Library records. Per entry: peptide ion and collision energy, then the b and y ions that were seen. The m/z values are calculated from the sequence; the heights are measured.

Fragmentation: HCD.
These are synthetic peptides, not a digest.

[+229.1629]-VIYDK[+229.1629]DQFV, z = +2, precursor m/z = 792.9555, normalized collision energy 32
• 265.155  1 (y2)
• 329.239  43 (b1)
• 442.323  23 (b2)
• 539.339  7 (b5²⁺)
• 596.853  100 (b6²⁺)
• 605.386  7 (b3)
• 660.882  35 (b7²⁺)
• 720.413  47 (b4)
• 734.416  34 (b8²⁺)
• 865.498  23 (y5)
• 980.525  6 (y6)
• 1143.588  13 (y7)
• 1256.672  17 (y8)

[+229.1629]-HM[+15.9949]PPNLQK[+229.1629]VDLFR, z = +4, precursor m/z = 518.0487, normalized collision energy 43
• 175.119  24 (y1)
• 184.118  13 (b1²⁺)
• 257.636  33 (b2²⁺)
• 306.162  3 (b3²⁺)
• 322.187  5 (y2)
• 325.187  3 (y5²⁺)
• 367.229  100 (b1)
• 411.710  2 (b5²⁺)
• 435.271  33 (y3)
• 486.959  1 (y10³⁺)
• 503.816  9 (y6²⁺)
• 514.265  30 (b2)
• 519.310  1 (y11³⁺)
• 550.298  6 (y4)
• 567.845  9 (y7²⁺)
• 624.387  10 (y8²⁺)
• 649.367  6 (y5)
• 681.409  10 (y9²⁺)
• 729.935  12 (y10²⁺)
• 778.462  3 (y11²⁺)
• 822.413  1 (b5)

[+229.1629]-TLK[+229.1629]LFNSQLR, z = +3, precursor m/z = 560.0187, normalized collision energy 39
• 175.119  100 (y1)
• 288.203  8 (y2)
• 331.218  25 (b1)
• 401.284  50 (b3²⁺)
• 444.302  17 (b2)
• 457.826  58 (b4²⁺)
• 503.294  8 (y4)
• 531.360  50 (b5²⁺)
• 588.381  67 (b6²⁺)
• 617.337  17 (y5)
• 617.877  33 (y8²⁺)
• 631.897  50 (b7²⁺)
• 674.419  33 (y9²⁺)
• 695.927  58 (b8²⁺)
• 752.469  33 (b9²⁺)
• 764.405  25 (y6)
• 877.489  17 (y7)

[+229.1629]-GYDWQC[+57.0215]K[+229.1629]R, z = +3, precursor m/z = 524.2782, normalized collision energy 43
• 175.119  32 (y1)
• 266.692  2 (y2²⁺)
• 287.192  21 (b1)
• 346.707  2 (y3²⁺)
• 410.737  2 (y4²⁺)
• 450.255  21 (b2)
• 503.776  18 (y5²⁺)
• 561.290  2 (y6²⁺)
• 565.282  100 (b3)
• 692.407  2 (y3)
• 751.361  8 (b4)
• 820.466  2 (y4)
• 879.420  5 (b5)
• 1006.545  2 (y5)
• 1039.450  2 (b6)
• 1121.572  1 (y6)

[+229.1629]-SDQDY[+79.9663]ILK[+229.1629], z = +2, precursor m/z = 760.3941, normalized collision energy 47
• 317.202  25 (b1)
• 376.276  57 (y1)
• 432.229  78 (b2)
• 489.360  32 (y2)
• 560.288  15 (b3)
• 602.444  12 (y3)
• 675.315  100 (b4)
• 845.474  3 (y4)
• 918.344  17 (b5)
• 1031.428  4 (b6)